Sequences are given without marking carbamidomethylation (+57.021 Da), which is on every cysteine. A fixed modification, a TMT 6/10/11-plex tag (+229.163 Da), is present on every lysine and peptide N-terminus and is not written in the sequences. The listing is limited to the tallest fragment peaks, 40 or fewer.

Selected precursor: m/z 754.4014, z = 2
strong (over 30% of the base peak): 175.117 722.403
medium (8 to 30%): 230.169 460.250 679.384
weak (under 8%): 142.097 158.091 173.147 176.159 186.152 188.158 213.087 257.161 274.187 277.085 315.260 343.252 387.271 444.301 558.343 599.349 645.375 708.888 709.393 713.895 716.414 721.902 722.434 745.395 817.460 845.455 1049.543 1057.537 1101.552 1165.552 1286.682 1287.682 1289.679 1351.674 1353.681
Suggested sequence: LTNSAEM[Oxidation]EIVR [almost certain, 99%]
Chemical formula: C60[13C]4H111N16[15N]O22S
Calculated mass: 1506.7915 Da
Cleavages seen: 9 of 10
Residues whose order the peaks leave open: M7-E8
Fragment annotation: 158.091 (y1-NH3); 175.117 (y1); 230.169 (tag ion); 257.161 (y2-NH3); 274.187 (y2); 315.260 (a1); 343.252 (b1); 387.271 (y3); 444.301 (b2); 558.343 (b3); 599.349 (y5-CH4SO); 645.375 (b4); 716.414 (b5); 722.403 (parent-CH4SO++); 745.395 (parent-H2O++); 817.460 (a6); 845.455 (b6); 1057.537 (b8-CH4SO); 1101.552 (y10-CH4SO); 1165.552 (y10)

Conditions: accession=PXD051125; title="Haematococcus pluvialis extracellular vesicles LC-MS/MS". Sample details: organism: Haematococcus pluvialis; material: extracellular vesicles from culture medium; treatment: high light (350 µmol/m2/s) and sodium acetate (45 mM) stress; extract: exosome protein extraction kit, tryptic peptides; method: TMT labelling, HPLC fractionation, LC-MS/MS. Protease used: trypsin.